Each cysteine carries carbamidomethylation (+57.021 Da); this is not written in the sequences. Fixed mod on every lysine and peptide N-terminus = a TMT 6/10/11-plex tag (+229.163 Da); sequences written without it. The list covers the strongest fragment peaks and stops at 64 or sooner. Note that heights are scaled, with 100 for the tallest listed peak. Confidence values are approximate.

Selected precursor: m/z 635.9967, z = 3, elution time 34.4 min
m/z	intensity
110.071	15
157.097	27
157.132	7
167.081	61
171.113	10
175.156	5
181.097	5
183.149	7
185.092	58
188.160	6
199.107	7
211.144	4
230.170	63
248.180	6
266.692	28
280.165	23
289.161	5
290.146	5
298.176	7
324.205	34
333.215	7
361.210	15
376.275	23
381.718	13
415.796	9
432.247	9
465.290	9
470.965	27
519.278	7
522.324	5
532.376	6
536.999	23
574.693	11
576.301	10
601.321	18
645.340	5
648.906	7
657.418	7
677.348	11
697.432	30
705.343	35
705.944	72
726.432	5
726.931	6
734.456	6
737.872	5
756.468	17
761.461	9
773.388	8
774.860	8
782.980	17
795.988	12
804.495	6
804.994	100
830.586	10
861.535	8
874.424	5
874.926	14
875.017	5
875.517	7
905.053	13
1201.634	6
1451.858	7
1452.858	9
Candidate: MASGEPLNDDDRK
Reliability: confident, 99%
Could also be: none
Theoretical neutral mass: 1904.9668 Da | Explained intensity: 29% | Bonds covered: 9 of 12
Matched peaks:
110.071	15	none
157.097	27	none
157.132	7	none
167.081	61	none
171.113	10	none
175.156	5	none
181.097	5	none
183.149	7	none
185.092	58	none
188.160	6	none
199.107	7	none
211.144	4	none
230.170	63	tag ion
248.180	6	none
266.692	28	y2++
280.165	23	none
289.161	5	none
290.146	5	none
298.176	7	none
324.205	34	y3++
333.215	7	a1+
361.210	15	b1+
376.275	23	y1+
381.718	13	y4++
415.796	9	none
432.247	9	b2+
465.290	9	none
470.965	27	none
519.278	7	b3+
522.324	5	none
532.376	6	y2+
536.999	23	none
574.693	11	none
576.301	10	b4+
601.321	18	y8++
645.340	5	none
648.906	7	none
657.418	7	none
677.348	11	a5+
697.432	30	none
705.343	35	b5+
705.944	72	none
726.432	5	none
726.931	6	none
734.456	6	none
737.872	5	y11++
756.468	17	none
761.461	9	none
773.388	8	y12++
774.860	8	none
782.980	17	none
795.988	12	none
804.495	6	none
804.994	100	none
830.586	10	none
861.535	8	none
874.424	5	none
874.926	14	none
875.017	5	none
875.517	7	none
905.053	13	none
1201.634	6	y8+
1451.858	7	none
1452.858	9	none

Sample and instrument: The peptides result from digestion with trypsin.